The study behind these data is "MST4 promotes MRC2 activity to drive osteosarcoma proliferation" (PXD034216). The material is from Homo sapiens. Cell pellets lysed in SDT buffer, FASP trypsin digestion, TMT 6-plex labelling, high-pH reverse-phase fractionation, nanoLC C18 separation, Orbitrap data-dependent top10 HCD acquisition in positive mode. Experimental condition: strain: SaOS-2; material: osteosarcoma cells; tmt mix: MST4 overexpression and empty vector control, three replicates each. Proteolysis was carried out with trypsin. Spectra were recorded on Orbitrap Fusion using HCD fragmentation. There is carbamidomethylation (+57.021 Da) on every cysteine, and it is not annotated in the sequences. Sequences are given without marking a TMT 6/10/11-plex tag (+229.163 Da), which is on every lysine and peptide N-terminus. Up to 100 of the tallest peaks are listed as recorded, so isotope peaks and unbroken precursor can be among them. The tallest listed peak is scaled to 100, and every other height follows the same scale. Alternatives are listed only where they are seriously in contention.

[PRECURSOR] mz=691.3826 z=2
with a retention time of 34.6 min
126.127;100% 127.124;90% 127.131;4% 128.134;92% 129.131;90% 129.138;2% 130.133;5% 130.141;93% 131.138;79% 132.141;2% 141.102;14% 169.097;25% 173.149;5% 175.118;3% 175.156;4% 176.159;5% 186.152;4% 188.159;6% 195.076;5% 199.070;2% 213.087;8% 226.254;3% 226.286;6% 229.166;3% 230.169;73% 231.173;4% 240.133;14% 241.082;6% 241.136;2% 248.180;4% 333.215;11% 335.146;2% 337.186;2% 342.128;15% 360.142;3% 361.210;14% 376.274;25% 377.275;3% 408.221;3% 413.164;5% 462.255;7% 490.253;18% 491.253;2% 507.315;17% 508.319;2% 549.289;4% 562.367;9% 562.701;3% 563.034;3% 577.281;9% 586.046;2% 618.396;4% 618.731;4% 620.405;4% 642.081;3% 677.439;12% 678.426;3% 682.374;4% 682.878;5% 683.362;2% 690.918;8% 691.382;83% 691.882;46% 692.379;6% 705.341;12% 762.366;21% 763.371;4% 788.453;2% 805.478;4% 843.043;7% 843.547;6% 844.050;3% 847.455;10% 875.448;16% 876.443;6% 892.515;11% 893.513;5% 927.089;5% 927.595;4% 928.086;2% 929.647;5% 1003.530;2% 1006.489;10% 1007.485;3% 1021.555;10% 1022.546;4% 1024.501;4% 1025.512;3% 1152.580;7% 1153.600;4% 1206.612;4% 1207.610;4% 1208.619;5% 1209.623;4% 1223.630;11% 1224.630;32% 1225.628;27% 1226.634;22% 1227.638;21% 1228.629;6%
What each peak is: 376.274 is y1; 507.315 is y2; 620.405 is y3; 805.478 is y5; 892.515 is y6; 1021.555 is y7; 361.210 is b1; 490.253 is b2; 577.281 is b3; 705.341 is b4; 762.366 is b5; 875.448 is b6; 1006.489 is b7; 788.453 is y5-NH3; 1003.530 is y7-H2O; 333.215 is a1; 462.255 is a2; 549.289 is a3; 847.455 is a6; 682.374 is prec-H2O 2+; 682.878 is prec-NH3 2+; 691.382 is prec 2+; 230.169 is tag ion; 126.127 is reporter; 127.124 is reporter; 127.131 is reporter; 128.134 is reporter; 129.131 is reporter; 129.138 is reporter; 130.133 is reporter; 130.141 is reporter; 131.138 is reporter; 132.141 is reporter isotope; 231.173 is tag ion isotope; 377.275 is y1 isotope; 491.253 is b2 isotope; 508.319 is y2 isotope; 691.882 is prec 2+ isotope; 692.379 is prec 2+ 2nd isotope; 763.371 is b5 isotope; 876.443 is b6 isotope; 893.513 is y6 isotope; 1007.485 is b7 isotope
Hits:
#1 MESQGIMK [confident, 99%]
Elemental formula: C53[13C]8H106N12[15N]2O17S2 | Intensity explained: 72% | Backbone bonds with an ion: 7 of 7 | Protein: Centromere protein F (CENPF, P49454) | Residues: 1570-1577 | Order not fixed by the main ion series: none